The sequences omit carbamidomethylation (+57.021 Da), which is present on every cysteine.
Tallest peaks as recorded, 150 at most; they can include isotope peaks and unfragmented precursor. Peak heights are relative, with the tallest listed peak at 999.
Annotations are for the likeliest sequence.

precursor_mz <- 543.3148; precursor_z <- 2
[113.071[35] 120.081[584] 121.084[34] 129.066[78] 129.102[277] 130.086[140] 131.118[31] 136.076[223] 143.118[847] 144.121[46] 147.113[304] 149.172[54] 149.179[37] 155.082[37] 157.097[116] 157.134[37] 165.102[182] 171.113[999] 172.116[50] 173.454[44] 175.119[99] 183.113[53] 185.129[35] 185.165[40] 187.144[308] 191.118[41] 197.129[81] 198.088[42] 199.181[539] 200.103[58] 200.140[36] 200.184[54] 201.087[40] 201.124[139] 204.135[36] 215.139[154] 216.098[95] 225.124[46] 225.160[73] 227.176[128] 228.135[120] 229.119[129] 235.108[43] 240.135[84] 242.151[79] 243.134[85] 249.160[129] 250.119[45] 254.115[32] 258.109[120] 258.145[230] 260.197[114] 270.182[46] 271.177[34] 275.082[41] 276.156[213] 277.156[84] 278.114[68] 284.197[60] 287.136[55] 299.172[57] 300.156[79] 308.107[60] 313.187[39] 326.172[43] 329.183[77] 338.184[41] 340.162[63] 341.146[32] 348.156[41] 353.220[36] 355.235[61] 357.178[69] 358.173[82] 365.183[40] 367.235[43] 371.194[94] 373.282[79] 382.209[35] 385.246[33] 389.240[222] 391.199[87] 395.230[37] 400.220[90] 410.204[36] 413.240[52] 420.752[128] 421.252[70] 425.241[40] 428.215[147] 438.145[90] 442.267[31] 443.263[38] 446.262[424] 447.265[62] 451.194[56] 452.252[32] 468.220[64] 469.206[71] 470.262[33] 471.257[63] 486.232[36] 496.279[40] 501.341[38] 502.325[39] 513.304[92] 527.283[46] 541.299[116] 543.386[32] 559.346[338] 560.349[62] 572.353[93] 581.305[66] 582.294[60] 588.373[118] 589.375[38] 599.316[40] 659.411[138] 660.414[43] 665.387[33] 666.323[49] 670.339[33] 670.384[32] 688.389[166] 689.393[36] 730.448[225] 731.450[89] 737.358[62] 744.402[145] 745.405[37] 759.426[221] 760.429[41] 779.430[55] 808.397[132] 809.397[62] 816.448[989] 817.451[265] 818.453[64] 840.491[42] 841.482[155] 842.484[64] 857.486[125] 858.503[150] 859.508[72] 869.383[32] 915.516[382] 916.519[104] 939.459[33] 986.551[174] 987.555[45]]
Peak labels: 171.113 b2, 816.448 y8, 143.118 a2, 446.262 y4, 915.516 y9, 559.346 y5, 147.113 y1, 129.102 y1-H2O, 817.451 y8 isotope, 258.145 y2-H2O, 389.240 y3, 759.426 y7, 276.156 y2, 986.551 y10, 688.389 y6, 215.139 int(EL-CO), 130.086 y1-NH3, 228.135 int(AVG), 258.109 int(GAE), 157.097 int(VG), 916.519 y9 isotope, 371.194 int(GAEL), 243.134 int(EL), 300.156 int(ELG), 129.066 int(GA), 357.178 int(VGAE), 818.453 y8 2nd isotope, 447.265 y4 isotope, 560.349 y5 isotope, 284.197 int(LGL), 299.172 int(AVGA), 413.240 int(ELGL), 172.116 b2 isotope, 144.121 a2 isotope, 270.182 b3, 527.283 b6, 225.124 int(EL-H2O), 987.555 y10 isotope, 760.429 y7 isotope, 201.087 int(AE), 689.393 y6 isotope, 670.384 y6-H2O
Ranking:
1. VAVGAELGLEK [0.99]
Monoisotopic mass: 1084.6128 Da
Error: +2.0 ppm
Explained intensity: 48%
Cleavages seen: 10 of 10
Protein: Outer membrane autotransporter barrel domain protein (HMPREF0397_1639, D5REK4)

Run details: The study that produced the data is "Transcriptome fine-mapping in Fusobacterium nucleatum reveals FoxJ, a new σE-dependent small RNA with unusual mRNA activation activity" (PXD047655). The analysed material came from Fusobacterium nucleatum subsp. nucleatum ATCC 23726. The sample: strain: ATCC 23726; material: cells; genome: NZ_CP028109.1. Proteins were cut into peptides with trypsin. Instrument: Orbitrap Fusion (fragmentation by HCD).